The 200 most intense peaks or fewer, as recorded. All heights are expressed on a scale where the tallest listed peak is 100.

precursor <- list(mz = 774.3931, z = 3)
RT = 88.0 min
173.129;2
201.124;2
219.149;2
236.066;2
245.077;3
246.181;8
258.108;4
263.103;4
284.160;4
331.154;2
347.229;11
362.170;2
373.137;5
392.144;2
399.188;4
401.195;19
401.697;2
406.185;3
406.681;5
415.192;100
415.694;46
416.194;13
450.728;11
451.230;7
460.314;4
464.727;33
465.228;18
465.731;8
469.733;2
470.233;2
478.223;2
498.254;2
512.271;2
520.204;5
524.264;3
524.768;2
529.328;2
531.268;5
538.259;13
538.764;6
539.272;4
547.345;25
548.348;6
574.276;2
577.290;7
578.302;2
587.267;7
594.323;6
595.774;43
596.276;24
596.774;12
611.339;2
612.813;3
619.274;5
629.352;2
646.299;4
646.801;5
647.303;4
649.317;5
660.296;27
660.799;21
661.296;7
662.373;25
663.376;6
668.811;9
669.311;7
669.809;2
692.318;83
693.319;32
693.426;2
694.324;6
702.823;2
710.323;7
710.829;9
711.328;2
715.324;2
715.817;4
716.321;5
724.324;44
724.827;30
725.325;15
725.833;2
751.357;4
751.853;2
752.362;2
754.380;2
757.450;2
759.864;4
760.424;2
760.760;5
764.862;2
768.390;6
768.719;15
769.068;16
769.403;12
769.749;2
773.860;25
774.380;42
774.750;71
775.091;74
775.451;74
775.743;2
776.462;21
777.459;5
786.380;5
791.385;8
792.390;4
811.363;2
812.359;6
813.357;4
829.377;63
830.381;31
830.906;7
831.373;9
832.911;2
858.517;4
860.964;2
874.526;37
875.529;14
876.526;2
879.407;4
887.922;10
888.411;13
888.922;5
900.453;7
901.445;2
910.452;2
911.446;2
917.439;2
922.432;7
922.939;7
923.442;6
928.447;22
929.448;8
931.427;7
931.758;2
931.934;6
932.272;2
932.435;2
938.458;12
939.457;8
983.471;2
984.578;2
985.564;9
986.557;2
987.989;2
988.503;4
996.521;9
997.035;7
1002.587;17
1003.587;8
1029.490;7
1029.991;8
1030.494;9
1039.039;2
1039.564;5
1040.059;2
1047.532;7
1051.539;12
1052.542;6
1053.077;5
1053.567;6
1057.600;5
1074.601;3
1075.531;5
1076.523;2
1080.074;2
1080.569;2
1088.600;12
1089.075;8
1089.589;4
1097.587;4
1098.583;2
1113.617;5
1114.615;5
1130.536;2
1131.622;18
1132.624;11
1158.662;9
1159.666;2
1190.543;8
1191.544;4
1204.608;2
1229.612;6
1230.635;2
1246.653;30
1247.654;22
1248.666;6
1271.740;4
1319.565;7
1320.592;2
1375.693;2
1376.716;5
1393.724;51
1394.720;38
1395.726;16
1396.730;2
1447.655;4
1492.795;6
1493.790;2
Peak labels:
173.129 internal-SL-CO
201.124 internal-SL
245.077 internal-DE
246.181 y2
258.108 internal-EQ
263.103 internal-FD
331.154 b2
347.229 y3
362.170 internal-FVD
373.137 internal-DEQ
392.144 internal-FDE
406.185 b6-H2O²⁺
406.681 b6-NH3²⁺
415.192 b6²⁺
415.694 b6²⁺ M+1
416.194 b6²⁺ M+2
451.230 internal-VDHV
460.314 y4
464.727 b7²⁺
465.228 b7²⁺ M+1
465.731 b7²⁺ M+2
478.223 b3
520.204 internal-FDEQ
529.328 y5-H2O
538.259 b8²⁺
538.764 b8²⁺ M+1
547.345 y5
548.348 y5 M+1
577.290 b4
587.267 b9-NH3²⁺
595.774 b9²⁺
596.276 b9²⁺ M+1
596.774 b9²⁺ M+2
660.296 b10²⁺
660.799 b10²⁺ M+1
661.296 b10²⁺ M+2
662.373 y6
663.376 y6 M+1
692.318 b5
693.319 b5 M+1
694.324 b5 M+2
715.324 b11-H2O²⁺
715.817 b11-NH3²⁺
716.321 b11-NH3²⁺ M+1
724.324 b11²⁺
724.827 b11²⁺ M+1
725.325 b11²⁺ M+2
757.450 y7-H2O
764.862 b12-H2O²⁺
768.390 precursor-H2O³⁺
768.719 precursor-NH3³⁺
811.363 b6-H2O
812.359 b6-NH3
813.357 b6-NH3 M+1
829.377 b6
830.381 b6 M+1
874.526 y8
875.529 y8 M+1
876.526 y8 M+2
879.407 b14-NH3²⁺
887.922 b14²⁺
900.453 a7
922.432 b15-H2O²⁺
922.939 b15-H2O²⁺ M+1
923.442 b15-H2O²⁺ M+2
928.447 b7
929.448 b7 M+1
931.427 b15²⁺
931.934 b15²⁺ M+1
932.435 b15²⁺ M+2
984.578 y9-H2O
985.564 y9-NH3
1002.587 y9
1003.587 y9 M+1
1029.490 b17-H2O²⁺
1029.991 b17-H2O²⁺ M+1
1030.494 b17-H2O²⁺ M+2
1113.617 y10-H2O
1114.615 y10-H2O M+1
1131.622 y10
1132.624 y10 M+1
1190.543 b9
1191.544 b9 M+1
1246.653 y11
1247.654 y11 M+1
1248.666 y11 M+2
1393.724 y12
1394.720 y12 M+1
1395.726 y12 M+2
1396.730 y12 M+3
1447.655 b11
1492.795 y13
1493.790 y13 M+1
Best candidate: (carb)-MRFVDHVFDEQVIDSLTVK (firm)
Modified residues: carbamylation on the N-terminus | Elemental formula: C103H161N27O32S | Calculated monoisotopic mass: 2320.1522 Da | Precursor mass error: +2.3 ppm | Intensity explained: 63% | Bond coverage: 15 of 18 | From protein: Dolichyl-diphosphooligosaccharide--protein glycosyltransferase subunit 1 (RPN1, P04843) | Protein positions: 353-371 | Neutral mass: 2320.157 Da

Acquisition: Organism of origin: Homo sapiens. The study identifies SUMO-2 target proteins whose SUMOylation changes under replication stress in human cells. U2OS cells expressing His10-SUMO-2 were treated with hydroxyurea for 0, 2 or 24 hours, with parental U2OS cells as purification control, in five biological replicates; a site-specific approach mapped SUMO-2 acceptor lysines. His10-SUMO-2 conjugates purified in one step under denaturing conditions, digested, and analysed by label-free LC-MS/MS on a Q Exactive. Experimental condition: strain: U2OS; treatment: untreated; time: 0 h; extract: His10-SUMO-2 conjugate purification (denaturing). The digestion used trypsin. Fragmented using HCD.